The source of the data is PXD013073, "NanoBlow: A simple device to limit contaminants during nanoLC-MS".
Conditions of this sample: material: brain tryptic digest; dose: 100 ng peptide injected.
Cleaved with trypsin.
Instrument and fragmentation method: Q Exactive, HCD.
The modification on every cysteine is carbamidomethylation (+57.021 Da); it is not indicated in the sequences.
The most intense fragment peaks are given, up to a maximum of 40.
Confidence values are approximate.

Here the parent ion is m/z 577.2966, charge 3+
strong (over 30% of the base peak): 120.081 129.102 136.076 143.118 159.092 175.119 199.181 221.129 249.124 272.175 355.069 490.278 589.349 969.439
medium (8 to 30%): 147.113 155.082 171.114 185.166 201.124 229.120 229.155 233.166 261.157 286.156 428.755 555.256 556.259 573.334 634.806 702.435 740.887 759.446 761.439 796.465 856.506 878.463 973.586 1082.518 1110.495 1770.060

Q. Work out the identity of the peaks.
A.
175.119  y1
272.175  y2
490.278  y4
589.349  y5
702.435  y6
759.446  y7
856.506  y8
428.755  y8++
120.081  imm. F
159.092  imm. W

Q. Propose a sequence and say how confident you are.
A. IWCTEPSPGIVAFPR (confidence 99%)

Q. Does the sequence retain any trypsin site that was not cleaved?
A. There are none.

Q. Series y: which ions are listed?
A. y1, y2, y4, y5, y6, y7 and y8.

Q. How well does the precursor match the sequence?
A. Theory gives m/z 577.2959; the error is then +1.3 ppm.